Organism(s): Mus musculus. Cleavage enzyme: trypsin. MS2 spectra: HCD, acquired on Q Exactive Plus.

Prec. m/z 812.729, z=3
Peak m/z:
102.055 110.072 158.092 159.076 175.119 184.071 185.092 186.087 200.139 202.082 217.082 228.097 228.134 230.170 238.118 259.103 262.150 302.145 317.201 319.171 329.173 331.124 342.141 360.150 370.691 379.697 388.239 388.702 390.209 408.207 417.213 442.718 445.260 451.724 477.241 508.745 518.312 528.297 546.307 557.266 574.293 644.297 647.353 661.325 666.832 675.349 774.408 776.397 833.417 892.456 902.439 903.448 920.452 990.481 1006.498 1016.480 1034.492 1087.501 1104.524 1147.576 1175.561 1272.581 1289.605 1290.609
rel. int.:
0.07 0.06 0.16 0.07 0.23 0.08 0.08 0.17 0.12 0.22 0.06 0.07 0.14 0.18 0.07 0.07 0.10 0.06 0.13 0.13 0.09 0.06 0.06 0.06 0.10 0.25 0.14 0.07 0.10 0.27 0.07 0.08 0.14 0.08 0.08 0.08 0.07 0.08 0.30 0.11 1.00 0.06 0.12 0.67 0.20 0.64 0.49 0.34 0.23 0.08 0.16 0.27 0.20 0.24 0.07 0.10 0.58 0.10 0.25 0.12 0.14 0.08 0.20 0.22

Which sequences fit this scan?
(tmt)-SAGTETGSNINANSELSPSAGSR, 99%

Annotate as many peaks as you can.
immonium E = 102.055, y1-17 = 158.092, int(GT) = 159.076, y1 = 175.119, int(SN-18) = 184.071, int(SP) = 185.092, int(NA) = 186.087, int(NI-28) = 200.139, int(SN) = 202.082, int(SE) = 217.082, int(NI) = 228.134, intact tag = 230.170, int(GSN) = 259.103, y2 = 262.150, y3-17 = 302.145, b1 = 317.201, y3 = 319.171, int(NSE) = 331.124, int(TGSN) = 360.150, b2 = 388.239, y4 = 390.209, b3 = 445.260, y5 = 477.241, a4 = 518.312, b4-18 = 528.297, b4 = 546.307, y6-17 = 557.266, y6 = 574.293, y7-17 = 644.297, a5 = 647.353, y7 = 661.325, b5 = 675.349, y8 = 774.408, b6 = 776.397, b7 = 833.417, a8 = 892.456, b8-18 = 902.439, y9 = 903.448, b8 = 920.452, y10 = 990.481, a9 = 1006.498, b9-18 = 1016.480, b9 = 1034.492, y11-17 = 1087.501, y11 = 1104.524, b10 = 1147.576, y12 = 1175.561, y13-17 = 1272.581, y13 = 1289.605, y13 iso1 = 1290.609

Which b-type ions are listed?
b1, b2, b3, b4, b5, b6, b7, b8, b9 and b10.

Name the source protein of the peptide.
Sister chromatid cohesion protein PDS5 homolog A (Pds5a, Q6A026), residues 1158 to 1180.